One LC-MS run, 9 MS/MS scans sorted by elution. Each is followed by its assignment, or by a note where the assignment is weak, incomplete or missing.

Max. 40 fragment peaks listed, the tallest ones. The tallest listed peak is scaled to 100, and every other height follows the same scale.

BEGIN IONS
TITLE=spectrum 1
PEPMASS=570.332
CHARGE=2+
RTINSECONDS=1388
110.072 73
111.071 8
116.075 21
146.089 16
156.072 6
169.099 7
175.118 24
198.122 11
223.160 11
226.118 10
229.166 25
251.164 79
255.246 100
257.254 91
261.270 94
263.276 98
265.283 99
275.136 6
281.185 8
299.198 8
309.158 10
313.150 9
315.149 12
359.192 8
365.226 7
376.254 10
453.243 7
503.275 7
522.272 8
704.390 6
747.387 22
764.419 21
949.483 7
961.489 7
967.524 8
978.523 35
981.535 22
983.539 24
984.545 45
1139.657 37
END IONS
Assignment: [TMTpro]-APQNLHR [30%] or [TMTpro]-APQQVHR [30%]
The fragments do not clearly separate these candidates.
Neutral mass: 1138.649 Da
Matched peaks for the first candidate: [(110.072, "immonium H"), (175.118, "y1"), (376.254, "b1"), (522.272, "y4-NH3"), (747.387, "y6-NH3"), (764.419, "y6"), (1139.657, "precursor")]

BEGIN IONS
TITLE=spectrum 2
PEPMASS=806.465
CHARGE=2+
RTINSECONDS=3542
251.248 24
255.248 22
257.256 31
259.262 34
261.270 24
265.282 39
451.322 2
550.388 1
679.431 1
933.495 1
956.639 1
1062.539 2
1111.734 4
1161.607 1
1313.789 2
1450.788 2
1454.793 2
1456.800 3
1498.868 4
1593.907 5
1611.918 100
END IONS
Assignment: [Acetyl]-AGQSDK[TMTpro]EVK[TMTpro] [90%]
Bonds covered: 6 of 8; Neutral mass: 1610.915 Da
Matched peaks: [(451.322, "y1"), (550.388, "y2"), (679.431, "y3"), (933.495, "b6"), (1062.539, "b7"), (1111.734, "y4"), (1161.607, "b8"), (1313.789, "y6"), (1498.868, "y8"), (1611.918, "precursor")]

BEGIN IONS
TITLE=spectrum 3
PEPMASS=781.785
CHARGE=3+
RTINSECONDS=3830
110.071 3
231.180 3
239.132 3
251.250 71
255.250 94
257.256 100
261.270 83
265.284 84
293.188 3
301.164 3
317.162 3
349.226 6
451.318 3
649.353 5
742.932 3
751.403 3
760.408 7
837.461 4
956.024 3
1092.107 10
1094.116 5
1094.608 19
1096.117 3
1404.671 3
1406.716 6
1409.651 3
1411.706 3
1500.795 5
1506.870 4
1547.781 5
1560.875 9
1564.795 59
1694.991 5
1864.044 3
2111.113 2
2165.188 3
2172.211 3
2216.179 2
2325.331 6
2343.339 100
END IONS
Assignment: [TMTpro]-ESQPISQK[TMTpro]EEQK[TMTpro] [90%]
Bonds covered: 4 of 11; Protein: Ecdysoneless cell cycle regulator (Ecd, G3I2P4); Position in protein: 435-446; Neutral mass: 2342.333 Da
Matched peaks: [(451.318, "y1"), (649.353, "b3"), (742.932, "y7^2+"), (837.461, "y4"), (1506.870, "b8"), (1694.991, "y9"), (2343.339, "precursor")]

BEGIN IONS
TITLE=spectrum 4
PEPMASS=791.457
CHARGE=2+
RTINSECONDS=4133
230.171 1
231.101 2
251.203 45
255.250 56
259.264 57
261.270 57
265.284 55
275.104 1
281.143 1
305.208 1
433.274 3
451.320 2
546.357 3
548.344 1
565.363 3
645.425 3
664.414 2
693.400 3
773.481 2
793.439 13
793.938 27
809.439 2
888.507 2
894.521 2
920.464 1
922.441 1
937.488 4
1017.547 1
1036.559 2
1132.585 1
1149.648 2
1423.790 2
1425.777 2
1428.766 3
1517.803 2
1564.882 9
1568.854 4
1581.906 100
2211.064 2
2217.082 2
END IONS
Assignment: [TMTpro]-QLVQDENK[TMTpro] [90%]
Bonds covered: 7 of 7; Protein: Large ribosomal subunit protein uL3m (Mrpl3, A0A8C2MBR8); Position in protein: 63-70; Neutral mass: 1580.899 Da
Matched peaks: [(433.274, "b1"), (451.320, "y1"), (546.357, "b2"), (548.344, "y2-NH3"), (565.363, "y2"), (645.425, "b3"), (773.481, "b4"), (809.439, "y4"), (888.507, "b5"), (920.464, "y5-NH3"), (937.488, "y5"), (1017.547, "b6"), (1036.559, "y6"), (1149.648, "y7"), (1581.906, "precursor")]

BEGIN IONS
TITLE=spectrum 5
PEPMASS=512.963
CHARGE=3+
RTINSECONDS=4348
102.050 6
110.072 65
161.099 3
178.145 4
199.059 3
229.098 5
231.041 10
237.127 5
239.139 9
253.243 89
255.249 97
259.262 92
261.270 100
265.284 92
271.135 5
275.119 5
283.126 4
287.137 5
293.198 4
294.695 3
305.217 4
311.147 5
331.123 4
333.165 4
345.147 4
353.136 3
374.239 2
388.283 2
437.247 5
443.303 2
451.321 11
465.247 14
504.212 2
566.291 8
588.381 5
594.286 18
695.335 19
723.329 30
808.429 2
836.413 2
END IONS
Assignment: [TMTpro]-C[Carbamidomethyl]EEILHK[TMTpro] [99%]
Bonds covered: 6 of 6; Neutral mass: 1535.867 Da
Matched peaks: [(110.072, "immonium H"), (294.695, "y2^2+"), (305.217, "whole tag"), (437.247, "a1"), (451.321, "y1"), (465.247, "b1"), (566.291, "a2"), (588.381, "y2"), (594.286, "b2"), (695.335, "a3"), (723.329, "b3"), (836.413, "b4")]

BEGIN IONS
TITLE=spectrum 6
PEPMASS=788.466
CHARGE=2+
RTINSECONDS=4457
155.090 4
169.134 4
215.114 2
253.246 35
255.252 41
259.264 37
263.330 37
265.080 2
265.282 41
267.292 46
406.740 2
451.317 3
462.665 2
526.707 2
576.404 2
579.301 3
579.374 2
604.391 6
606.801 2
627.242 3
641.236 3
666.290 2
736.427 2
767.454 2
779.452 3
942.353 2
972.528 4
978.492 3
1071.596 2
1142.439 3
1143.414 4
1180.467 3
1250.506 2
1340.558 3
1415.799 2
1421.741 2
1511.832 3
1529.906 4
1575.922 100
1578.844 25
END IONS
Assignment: [TMTpro]-TVVYTEQK[TMTpro] [90%]
Bonds covered: 5 of 7; Neutral mass: 1574.917 Da
Matched peaks: [(451.317, "y1"), (576.404, "a3"), (579.374, "y2"), (604.391, "b3"), (767.454, "b4"), (779.452, "precursor-H2O^2+"), (972.528, "y5"), (1071.596, "y6"), (1575.922, "precursor")]

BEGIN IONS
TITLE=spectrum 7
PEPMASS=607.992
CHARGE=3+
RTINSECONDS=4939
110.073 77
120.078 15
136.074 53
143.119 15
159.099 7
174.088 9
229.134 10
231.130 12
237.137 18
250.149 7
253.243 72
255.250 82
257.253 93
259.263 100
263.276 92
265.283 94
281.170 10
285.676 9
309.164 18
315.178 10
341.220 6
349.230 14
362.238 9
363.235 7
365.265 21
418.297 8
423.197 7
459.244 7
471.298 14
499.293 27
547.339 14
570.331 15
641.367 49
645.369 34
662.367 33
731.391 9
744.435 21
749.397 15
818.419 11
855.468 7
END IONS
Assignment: [TMTpro]-LEDSSNQVTQAVAR [90%]
Bonds covered: 6 of 13; Neutral mass: 1820.954 Da
Matched peaks: [(418.297, "b1"), (547.339, "b2"), (645.369, "y6"), (662.367, "b3"), (731.391, "b4-H2O"), (744.435, "y7"), (749.397, "b4"), (818.419, "b5-H2O"), (855.468, "y8-NH3")]

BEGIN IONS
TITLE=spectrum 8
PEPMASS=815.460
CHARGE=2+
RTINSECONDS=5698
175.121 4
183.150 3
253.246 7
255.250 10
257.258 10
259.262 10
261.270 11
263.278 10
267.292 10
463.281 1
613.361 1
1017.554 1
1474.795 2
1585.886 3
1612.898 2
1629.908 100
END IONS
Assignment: [TMTpro]-GTPLNTEVPLER [90%]
Bonds covered: 3 of 11; Protein: Pyruvate carboxylase (Pc, A0A8C2LM04); Position in protein: 820-831; Neutral mass: 1628.905 Da
Matched peaks: [(175.121, "y1"), (463.281, "b2"), (613.361, "y5"), (1017.554, "b7"), (1629.908, "precursor")]

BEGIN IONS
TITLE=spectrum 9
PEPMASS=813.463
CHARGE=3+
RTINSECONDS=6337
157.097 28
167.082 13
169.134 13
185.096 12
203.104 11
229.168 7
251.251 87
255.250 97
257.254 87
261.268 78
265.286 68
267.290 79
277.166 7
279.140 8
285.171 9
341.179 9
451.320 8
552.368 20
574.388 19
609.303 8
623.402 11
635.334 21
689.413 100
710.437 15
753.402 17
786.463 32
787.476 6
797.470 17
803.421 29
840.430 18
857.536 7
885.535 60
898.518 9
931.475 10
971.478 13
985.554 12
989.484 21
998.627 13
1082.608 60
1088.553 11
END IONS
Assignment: [TMTpro]-VAVDPVITEQPSTSSATK[TMTpro] [99%]
Bonds covered: 13 of 17; Neutral mass: 2437.367 Da
Matched peaks: [(451.320, "y1"), (552.368, "y2"), (574.388, "b3"), (623.402, "y3"), (689.413, "b4"), (710.437, "y4"), (786.463, "b5"), (797.470, "y5"), (857.536, "a6"), (885.535, "b6"), (898.518, "y6"), (985.554, "y7"), (998.627, "b7"), (1082.608, "y8")]

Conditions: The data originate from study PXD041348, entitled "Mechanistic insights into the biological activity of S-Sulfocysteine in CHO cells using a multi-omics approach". The sample originates from Cricetulus griseus. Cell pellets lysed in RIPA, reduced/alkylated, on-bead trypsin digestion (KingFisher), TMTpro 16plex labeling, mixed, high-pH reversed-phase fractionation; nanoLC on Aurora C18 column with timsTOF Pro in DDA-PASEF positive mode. Sample details: run type: fraction series; strain: CHO-K1 GS; material: cells; extract: tryptic peptides, high pH reversed-phase fraction; fraction: fraction 2. Cleaved with trypsin. Instrument for these spectra: timsTOF Pro.